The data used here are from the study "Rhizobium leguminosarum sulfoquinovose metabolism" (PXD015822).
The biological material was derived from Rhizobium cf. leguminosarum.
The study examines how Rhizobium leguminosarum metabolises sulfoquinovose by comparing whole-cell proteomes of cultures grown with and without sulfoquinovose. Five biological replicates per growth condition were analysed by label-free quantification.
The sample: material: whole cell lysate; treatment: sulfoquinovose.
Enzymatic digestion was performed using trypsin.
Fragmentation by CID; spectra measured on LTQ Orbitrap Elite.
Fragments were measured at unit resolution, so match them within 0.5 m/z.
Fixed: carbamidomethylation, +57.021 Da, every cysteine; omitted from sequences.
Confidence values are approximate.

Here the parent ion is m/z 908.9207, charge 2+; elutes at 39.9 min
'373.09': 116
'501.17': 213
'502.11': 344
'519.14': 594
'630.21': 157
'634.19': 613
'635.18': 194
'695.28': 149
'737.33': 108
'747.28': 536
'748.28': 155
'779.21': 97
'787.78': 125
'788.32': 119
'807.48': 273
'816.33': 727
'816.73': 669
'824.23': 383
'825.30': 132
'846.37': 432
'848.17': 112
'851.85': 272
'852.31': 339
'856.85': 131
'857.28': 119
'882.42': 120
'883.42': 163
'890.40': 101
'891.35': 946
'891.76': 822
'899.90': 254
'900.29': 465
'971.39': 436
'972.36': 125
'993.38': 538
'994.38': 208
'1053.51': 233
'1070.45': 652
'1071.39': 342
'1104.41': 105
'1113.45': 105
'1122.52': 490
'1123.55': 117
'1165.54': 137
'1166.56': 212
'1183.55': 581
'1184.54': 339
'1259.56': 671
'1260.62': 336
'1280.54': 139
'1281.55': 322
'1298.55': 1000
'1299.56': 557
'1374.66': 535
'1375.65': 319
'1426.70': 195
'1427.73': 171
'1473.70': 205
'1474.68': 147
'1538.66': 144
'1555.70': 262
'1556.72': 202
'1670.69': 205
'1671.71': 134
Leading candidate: NAGTVDHEFVLDQEDK
Estimated probability: 0.99
Modifications: none; Error: -0.4 ppm; Matched intensity: 75%; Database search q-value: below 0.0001; Order not fixed by the main ion series: none
What each peak is: {"373.09": "y3-H2O", "501.17": "y4-H2O", "519.14": "y4", "630.21": "y10^2", "634.19": "y5", "635.18": "y5 iso1", "695.28": "b7", "737.33": "y12^2", "747.28": "y6", "748.28": "y6 iso1", "787.78": "y13^2", "816.33": "y14^2", "824.23": "b8", "825.30": "b8 iso1", "846.37": "y7", "852.31": "y15^2", "899.90": "precursor-H2O^2", "971.39": "b9", "972.36": "b9 iso1", "993.38": "y8", "994.38": "y8 iso1", "1053.51": "b10-NH3", "1070.45": "b10", "1071.39": "b10 iso1", "1104.41": "y9-H2O", "1122.52": "y9", "1123.55": "y9 iso1", "1165.54": "b11-H2O", "1166.56": "b11-NH3", "1183.55": "b11", "1184.54": "b11 iso1", "1259.56": "y10", "1260.62": "y10 iso1", "1280.54": "b12-H2O", "1281.55": "b12-NH3", "1298.55": "b12", "1299.56": "b12 iso1", "1374.66": "y11", "1375.65": "y11 iso1", "1426.70": "b13", "1427.73": "b13 iso1", "1473.70": "y12", "1474.68": "y12 iso1", "1538.66": "b14-NH3", "1555.70": "b14", "1670.69": "b15", "1671.71": "b15 iso1"}